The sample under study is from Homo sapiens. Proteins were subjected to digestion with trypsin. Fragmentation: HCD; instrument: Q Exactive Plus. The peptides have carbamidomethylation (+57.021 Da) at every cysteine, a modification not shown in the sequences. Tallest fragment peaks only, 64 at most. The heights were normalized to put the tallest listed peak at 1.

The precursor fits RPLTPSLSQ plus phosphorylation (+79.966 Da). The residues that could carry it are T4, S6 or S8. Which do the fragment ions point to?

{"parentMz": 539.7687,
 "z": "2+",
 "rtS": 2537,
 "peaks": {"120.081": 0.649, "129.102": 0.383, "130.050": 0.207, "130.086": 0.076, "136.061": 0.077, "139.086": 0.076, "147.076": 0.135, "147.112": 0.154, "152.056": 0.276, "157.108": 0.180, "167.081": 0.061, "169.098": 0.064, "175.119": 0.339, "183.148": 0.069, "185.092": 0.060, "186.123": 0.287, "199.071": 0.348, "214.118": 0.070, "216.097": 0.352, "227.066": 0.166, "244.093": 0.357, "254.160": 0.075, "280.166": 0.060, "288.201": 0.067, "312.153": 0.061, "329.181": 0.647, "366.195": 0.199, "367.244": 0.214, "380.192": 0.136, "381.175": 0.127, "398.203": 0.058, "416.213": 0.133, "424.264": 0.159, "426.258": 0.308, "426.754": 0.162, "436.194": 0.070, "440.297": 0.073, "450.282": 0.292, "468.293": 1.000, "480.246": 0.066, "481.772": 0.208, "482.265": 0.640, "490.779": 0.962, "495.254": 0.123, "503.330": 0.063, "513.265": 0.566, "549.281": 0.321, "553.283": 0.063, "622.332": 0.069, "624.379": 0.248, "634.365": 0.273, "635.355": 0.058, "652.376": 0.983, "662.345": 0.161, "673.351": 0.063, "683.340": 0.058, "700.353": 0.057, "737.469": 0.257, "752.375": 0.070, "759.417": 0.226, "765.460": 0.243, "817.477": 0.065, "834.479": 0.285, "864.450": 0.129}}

The fragment evidence, b6 at 652.376 and b7 at 765.460, agrees with S8 but not with S6. Looking at b4 at 468.293, b6 at 652.376 and b7 at 765.460, the match is with S8, not with T4. RPLTPSLS[+79.9663]Q, modified at S8.

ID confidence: very high
Peak identities:
468.293: b4
652.376: b6
490.779: p-H3PO4²⁺
329.181: y3-H3PO4
513.265: y5-H3PO4
216.097: y2-H3PO4
450.282: b4-H2O
834.479: b8-H3PO4
634.365: b6-H2O
737.469: a7
624.379: a6
765.460: b7
367.244: b3
130.050: y1-NH3
147.076: y1
416.213: y4-H3PO4
254.160: b2
440.297: a4
167.081: internal PS-H2O
185.092: internal PS
635.355: b6-NH3